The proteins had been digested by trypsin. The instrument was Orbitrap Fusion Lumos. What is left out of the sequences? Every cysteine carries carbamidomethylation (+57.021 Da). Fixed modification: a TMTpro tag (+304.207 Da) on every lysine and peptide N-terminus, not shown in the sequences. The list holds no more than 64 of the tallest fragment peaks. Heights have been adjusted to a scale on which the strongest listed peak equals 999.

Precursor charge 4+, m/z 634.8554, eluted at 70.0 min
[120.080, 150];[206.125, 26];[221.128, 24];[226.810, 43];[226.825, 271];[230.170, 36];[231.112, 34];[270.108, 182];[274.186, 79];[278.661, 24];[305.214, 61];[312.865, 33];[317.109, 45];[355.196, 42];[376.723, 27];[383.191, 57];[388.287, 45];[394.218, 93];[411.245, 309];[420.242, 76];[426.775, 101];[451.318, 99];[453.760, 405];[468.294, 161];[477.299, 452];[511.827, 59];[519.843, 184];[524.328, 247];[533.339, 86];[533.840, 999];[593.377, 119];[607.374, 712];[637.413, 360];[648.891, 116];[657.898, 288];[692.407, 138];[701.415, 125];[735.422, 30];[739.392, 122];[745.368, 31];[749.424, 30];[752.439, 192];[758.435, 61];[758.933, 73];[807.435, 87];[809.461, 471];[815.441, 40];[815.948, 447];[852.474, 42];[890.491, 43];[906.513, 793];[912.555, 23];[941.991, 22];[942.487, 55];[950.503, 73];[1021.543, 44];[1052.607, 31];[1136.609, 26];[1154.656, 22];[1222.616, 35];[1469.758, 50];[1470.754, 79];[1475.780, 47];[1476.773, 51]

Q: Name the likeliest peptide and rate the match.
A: DKTLFTSNDPGDLIHVR
Estimated confidence: 99%

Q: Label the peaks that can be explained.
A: 274.186: y2, 411.245: y3, 206.125: y3++, 524.328: y4, 637.413: y5, 752.439: y6, 376.723: y6++, 809.461: y7, 906.513: y8, 453.760: y8++, 1021.543: y9, 1222.616: y11, 420.242: b1, 426.775: b2++, 477.299: b3++, 533.840: b4++, 607.374: b5++, 657.898: b6++, 701.415: b7++, 758.435: b8++, 815.948: b9++, 950.503: b12++, 394.218: y3-NH3, 468.294: b3-H2O++, 648.891: b6-H2O++, 692.407: b7-H2O++, 749.424: b8-H2O++, 807.435: b9-NH3++, 941.991: b12-NH3++, 270.108: internal DPG, 317.109: internal SND, 383.191: internal PGDL, 120.080: immonium F, 305.214: whole tag, 758.933: b8++ M+1